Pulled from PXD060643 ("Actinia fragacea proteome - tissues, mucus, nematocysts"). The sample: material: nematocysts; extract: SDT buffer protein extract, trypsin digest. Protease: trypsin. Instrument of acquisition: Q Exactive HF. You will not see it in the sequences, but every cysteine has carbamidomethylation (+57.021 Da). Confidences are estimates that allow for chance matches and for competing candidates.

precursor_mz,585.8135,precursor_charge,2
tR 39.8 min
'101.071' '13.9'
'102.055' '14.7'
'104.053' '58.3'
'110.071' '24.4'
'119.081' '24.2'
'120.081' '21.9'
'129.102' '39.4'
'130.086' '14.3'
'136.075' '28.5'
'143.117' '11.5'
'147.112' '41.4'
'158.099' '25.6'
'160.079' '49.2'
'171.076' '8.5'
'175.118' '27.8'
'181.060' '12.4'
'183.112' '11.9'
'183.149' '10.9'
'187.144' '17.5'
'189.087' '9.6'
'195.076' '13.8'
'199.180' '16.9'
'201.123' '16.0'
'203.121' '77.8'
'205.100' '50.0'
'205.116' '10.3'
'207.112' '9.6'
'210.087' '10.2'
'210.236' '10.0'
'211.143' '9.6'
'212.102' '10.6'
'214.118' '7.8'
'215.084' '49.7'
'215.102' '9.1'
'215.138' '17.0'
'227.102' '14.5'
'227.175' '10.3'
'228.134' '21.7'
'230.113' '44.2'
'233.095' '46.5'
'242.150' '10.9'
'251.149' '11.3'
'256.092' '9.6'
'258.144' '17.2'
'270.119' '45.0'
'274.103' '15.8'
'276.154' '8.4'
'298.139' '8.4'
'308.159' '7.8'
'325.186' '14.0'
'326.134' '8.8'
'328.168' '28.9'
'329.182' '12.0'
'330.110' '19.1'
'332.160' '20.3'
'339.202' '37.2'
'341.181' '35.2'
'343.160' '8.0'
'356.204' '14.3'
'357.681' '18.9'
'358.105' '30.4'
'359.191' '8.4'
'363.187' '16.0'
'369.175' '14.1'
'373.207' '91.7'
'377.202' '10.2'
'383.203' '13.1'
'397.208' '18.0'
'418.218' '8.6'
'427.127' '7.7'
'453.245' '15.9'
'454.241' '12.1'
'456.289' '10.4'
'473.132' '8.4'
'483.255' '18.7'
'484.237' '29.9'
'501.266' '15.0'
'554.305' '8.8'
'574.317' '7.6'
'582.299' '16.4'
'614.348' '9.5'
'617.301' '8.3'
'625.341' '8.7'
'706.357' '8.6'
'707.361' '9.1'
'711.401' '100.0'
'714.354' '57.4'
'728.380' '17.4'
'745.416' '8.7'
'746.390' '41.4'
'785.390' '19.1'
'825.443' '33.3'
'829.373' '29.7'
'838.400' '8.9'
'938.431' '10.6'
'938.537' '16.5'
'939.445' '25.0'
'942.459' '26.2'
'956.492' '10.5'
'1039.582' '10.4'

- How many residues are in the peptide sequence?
  10 residues long.

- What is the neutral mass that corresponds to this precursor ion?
  1169.612 Da, which is the difference m/z − 1.00728 multiplied by 2.

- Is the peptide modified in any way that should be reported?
  No.

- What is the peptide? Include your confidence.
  {"MTLNPIQPEK": 0.99}

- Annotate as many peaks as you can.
  imm(Q) at 101.071 | imm(E) at 102.055 | imm(M) at 104.053 | y1-18 at 129.102 | y1-17 at 130.086 | y1 at 147.112 | a2 at 205.100 | b2-18 at 215.084 | b2 at 233.095 | y2-18 at 258.144 | y2 at 276.154 | LNP internal at 325.186 | b3-18 at 328.168 | TLN internal at 329.182 | PIQ internal at 339.202 | y6(2+) at 356.204 | y3 at 373.207 | NPIQ internal at 453.245 | y4-18 at 483.255 | y4-17 at 484.237 | y4 at 501.266 | y5 at 614.348 | y6 at 711.401 | y7 at 825.443 | y9 at 1039.582

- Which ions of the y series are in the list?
  y1, y2, y3, y4, y5, y6, y7 and y9.